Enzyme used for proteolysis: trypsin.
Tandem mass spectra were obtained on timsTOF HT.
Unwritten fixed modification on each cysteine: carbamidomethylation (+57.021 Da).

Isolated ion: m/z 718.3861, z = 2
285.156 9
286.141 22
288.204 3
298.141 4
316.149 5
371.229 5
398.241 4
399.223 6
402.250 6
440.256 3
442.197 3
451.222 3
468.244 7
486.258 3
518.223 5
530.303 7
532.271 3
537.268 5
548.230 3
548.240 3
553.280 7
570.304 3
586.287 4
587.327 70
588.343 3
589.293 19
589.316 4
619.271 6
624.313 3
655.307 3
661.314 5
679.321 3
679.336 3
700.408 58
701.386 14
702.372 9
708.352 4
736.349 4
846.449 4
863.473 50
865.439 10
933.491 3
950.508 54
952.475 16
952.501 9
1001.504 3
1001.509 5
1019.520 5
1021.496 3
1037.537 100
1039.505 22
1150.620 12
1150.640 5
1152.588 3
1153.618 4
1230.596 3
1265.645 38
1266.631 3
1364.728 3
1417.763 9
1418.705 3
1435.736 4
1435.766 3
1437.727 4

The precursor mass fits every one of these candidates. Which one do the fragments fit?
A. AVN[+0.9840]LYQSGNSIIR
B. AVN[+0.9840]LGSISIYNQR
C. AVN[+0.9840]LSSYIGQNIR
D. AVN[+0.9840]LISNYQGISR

Answer C: AVN[+0.9840]LSSYIGQNIR.

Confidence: almost certain
Peak labels: y9 (1037.54) | y5 (587.33) | y6 (700.41) | y8 (950.51) | y7 (863.47) | y11 (1265.65) | b3 (286.14) | y10 (1150.62) | y4 (530.30) | b5-H2O (468.24) | y3 (402.25) | b4 (399.22) | y9-H2O (1019.52) | a4 (371.23) | internal-N[+0.9840]LS (316.15) | internal-N[+0.9840]LS-H2O (298.14) | y7-NH3 (846.45) | b7 (736.35) | a7 (708.35) | y5-NH3 (570.30) | b5 (486.26) | y11-H2O²⁺ (624.31) | internal-LSSY (451.22) | y8-NH3 (933.49) | y2 (288.20) | y12 (1364.73)